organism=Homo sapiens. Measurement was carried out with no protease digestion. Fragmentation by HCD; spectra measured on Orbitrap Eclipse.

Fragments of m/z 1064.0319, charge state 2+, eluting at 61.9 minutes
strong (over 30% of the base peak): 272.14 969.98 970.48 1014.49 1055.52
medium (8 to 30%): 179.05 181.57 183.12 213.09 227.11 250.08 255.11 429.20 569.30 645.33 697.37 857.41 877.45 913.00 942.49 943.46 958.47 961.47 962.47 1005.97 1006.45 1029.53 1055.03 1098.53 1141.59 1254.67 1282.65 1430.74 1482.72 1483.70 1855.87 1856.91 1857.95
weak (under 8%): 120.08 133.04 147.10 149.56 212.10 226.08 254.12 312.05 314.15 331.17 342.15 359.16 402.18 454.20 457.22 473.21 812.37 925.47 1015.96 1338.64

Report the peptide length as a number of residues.
19 residues in total.

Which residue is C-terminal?
Valine (V)

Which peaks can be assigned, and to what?
b2-H2O+ at 254.12, b2-NH3+ at 255.11, b2+ at 272.14, a3+ at 331.17, b3-NH3+ at 342.15, b3+ at 359.16, internal-IQC(+57.02) at 402.18, b5+ at 569.30, y6+ at 645.33, b6+ at 697.37, a8+ at 942.49, b17-NH3++ at 961.47, b17++ at 969.98, b8+ at 970.48, y10+ at 1029.53, p-H2O++ at 1055.03, p-NH3++ at 1055.52, b9+ at 1098.53, a11+ at 1254.67, b11+ at 1282.65, b13+ at 1482.72

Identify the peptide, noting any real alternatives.
- RDSPIQC(+57.02)IQAIAENRADAV	99%

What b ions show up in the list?
b2, b3, b5, b6, b8, b9, b11, b13 and b17.